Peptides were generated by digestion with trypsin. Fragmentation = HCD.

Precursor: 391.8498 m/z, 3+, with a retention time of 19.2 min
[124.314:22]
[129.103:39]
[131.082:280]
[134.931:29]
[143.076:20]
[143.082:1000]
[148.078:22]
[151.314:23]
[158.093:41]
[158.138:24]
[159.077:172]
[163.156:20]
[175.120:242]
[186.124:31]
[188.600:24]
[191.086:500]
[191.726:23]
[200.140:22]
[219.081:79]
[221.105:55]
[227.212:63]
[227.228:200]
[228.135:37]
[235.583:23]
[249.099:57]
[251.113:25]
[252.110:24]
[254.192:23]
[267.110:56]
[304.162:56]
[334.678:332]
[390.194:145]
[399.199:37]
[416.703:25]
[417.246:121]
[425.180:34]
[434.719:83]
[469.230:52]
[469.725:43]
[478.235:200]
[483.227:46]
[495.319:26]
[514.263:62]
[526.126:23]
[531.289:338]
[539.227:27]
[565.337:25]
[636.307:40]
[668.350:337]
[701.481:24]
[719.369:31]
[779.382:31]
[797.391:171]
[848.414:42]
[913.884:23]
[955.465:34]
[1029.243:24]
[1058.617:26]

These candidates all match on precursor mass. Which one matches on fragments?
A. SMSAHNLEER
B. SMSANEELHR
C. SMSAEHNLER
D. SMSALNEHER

Choice C, SMSAEHNLER. The b and y ion matches total 8 for A, 7 for B, 12 for C and 8 for D.

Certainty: 99%
What each peak is:
ion	m/z
y1	175.120
y2	304.162
y3	417.246
y4	531.289
y5	668.350
y5++	334.678
y6	797.391
y6++	399.199
y7++	434.719
y8	955.465
y8++	478.235
b2	219.081
y1-NH3	158.093
y4-NH3	514.263
y6-H2O	779.382
y6-H2O++	390.194
y8-H2O++	469.230
y8-NH3++	469.725
a2	191.086
SA-CO internal	131.082
SA internal	159.077
NL-CO internal	200.140
NL internal	228.135
EH-H2O internal	249.099
HN internal	252.110
EH internal	267.110
SAEH internal	425.180